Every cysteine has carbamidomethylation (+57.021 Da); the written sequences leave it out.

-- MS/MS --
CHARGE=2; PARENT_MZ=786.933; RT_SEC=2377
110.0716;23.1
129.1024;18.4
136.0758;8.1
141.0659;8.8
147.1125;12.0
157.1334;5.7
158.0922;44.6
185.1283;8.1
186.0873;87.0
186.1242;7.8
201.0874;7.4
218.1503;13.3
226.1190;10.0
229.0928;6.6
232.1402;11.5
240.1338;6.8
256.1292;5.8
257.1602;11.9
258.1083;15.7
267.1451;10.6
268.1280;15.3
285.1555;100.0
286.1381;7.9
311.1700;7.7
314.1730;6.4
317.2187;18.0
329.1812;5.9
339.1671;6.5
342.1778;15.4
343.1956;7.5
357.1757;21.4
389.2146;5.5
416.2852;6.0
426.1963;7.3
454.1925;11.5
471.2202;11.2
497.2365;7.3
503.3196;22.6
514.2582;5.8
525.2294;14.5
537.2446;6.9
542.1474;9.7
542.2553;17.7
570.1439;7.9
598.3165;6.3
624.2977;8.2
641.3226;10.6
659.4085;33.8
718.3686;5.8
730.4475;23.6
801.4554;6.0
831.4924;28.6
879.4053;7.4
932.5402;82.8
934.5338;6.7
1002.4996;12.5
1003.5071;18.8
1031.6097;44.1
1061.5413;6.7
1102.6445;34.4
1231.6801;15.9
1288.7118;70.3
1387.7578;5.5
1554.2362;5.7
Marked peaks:
147.1125 → y1 +K
218.1503 → y2 +A
317.2187 → y3 +V
416.2852 → y4 +V
503.3196 → y5 +S
659.4085 → y7 +GV
730.4475 → y8 +A
831.4924 → y9 +T
932.5402 → y10 +T
1031.6097 → y11 +V
1102.6445 → y12 +A
1231.6801 → y13 +E
1288.7118 → y14 +G
186.0873 → b2 +NA
285.1555 → b3 +V
342.1778 → b4 +G
471.2202 → b5 +E
542.2553 → b6 +A
641.3226 → b7 +V
129.1024 → y1-H2O
267.1451 → b3-H2O
268.1280 → b3-NH3
454.1925 → b5-NH3
525.2294 → b6-NH3
624.2977 → b7-NH3
158.0922 → a2
257.1602 → a3
514.2582 → a6
201.0874 → internal EA
258.1083 → internal GEA
286.1381 → internal VGE
329.1812 → internal TAGV
343.1956 → internal GVSV
357.1757 → internal AVGE
Likeliest peptide: NAVGEAVTTAGVSVVAK [confident, 99%]
Modified residues: none
Calculated mass: 1571.8519 Da
Share of listed intensity explained: 77%
Bonds covered: 14 of 16
Protein: Titin (PSYICH_LOCUS13344, A0A9P0D1M7)
Position in protein: 2017-2033
Observed mass: 1571.851 Da

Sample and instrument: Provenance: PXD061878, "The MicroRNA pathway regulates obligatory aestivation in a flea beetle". The sample is from Psylliodes chrysocephalus. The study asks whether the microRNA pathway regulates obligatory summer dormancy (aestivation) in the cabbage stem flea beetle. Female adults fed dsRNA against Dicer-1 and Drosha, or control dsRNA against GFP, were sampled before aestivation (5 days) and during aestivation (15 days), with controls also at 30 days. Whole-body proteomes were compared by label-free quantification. Sample details: material: whole body, adult females (pool of 4). The proteins underwent trypsin digestion. Instrument: Q Exactive; fragmentation: HCD.